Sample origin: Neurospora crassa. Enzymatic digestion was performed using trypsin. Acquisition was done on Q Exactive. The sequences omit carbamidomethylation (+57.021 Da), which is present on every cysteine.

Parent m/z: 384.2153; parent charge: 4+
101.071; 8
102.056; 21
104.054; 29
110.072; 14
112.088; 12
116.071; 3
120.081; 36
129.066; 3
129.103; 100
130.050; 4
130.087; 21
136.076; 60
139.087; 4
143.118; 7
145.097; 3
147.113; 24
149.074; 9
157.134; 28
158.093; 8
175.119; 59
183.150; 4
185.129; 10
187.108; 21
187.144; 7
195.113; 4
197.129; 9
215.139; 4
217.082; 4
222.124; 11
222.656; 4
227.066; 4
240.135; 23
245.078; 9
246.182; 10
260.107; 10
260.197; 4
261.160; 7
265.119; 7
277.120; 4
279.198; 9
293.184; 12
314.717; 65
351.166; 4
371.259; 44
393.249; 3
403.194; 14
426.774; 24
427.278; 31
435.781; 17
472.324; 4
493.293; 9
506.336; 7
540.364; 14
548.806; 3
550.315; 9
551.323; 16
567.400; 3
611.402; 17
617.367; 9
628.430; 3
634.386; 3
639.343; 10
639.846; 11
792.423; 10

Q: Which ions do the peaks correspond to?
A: 175.12 is y1 | 222.66 is y3++ | 279.20 is y4++ | 628.43 is y5 | 314.72 is y5++ | 371.26 is y6++ | 435.78 is y7++ | 493.29 is y8++ | 639.34 is y10++ | 158.09 is y1-NH3 | 427.28 is y3-NH3 | 540.36 is y4-NH3 | 611.40 is y5-NH3 | 426.77 is y7-H2O++ | 548.81 is y9-H2O++ | 240.14 is b2-NH3 | 120.08 is b2-H2O++ | 403.19 is b3-NH3 | 101.07 is a1 | 157.13 is int IA-CO | 185.13 is int IA | 217.08 is int ED-CO | 227.07 is int ED-H2O | 245.08 is int ED | 102.06 is imm. E | 112.09 is imm. R-NH3 | 136.08 is imm. Y | 639.85 is y10++ M+1

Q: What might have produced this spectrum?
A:
- QKYEDEIALLRR | 0.99